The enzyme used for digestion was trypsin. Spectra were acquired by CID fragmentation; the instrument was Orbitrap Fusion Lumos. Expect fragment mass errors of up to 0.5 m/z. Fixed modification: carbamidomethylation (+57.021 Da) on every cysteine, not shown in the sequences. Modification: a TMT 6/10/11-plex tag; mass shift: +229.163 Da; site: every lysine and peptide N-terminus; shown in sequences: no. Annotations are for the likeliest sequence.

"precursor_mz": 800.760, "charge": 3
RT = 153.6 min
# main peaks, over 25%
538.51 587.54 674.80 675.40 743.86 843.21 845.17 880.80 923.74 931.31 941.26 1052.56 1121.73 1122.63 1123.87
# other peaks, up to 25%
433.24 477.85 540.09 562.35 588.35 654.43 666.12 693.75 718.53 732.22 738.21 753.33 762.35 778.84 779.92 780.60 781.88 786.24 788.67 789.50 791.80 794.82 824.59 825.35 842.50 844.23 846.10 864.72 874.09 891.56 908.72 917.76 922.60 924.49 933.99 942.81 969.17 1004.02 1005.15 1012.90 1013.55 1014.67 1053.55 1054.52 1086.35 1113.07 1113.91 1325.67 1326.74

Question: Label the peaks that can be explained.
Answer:
| m/z | ion |
|---|---|
| 718.53 | y6 |
| 538.51 | y7++ |
| 674.80 | y10++ |
| 874.09 | y14++ |
| 931.31 | y15++ |
| 1012.90 | y16++ |
| 654.43 | b3 |
| 753.33 | b4 |
| 1052.56 | b7 |
| 1325.67 | b10 |
| 891.56 | b12++ |
| 941.26 | b13++ |
| 1005.15 | b14++ |
| 1113.91 | b16++ |
| 824.59 | y13++ or b5 |
| 794.82 | parent-H2O+++ |
| 1053.55 | b7 iso1 |
| 1326.74 | b10 iso1 |

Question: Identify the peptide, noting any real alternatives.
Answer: FYNVALDTGDKVVQCGR
Confidence in the match: 99%

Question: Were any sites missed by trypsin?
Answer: 1, after K11.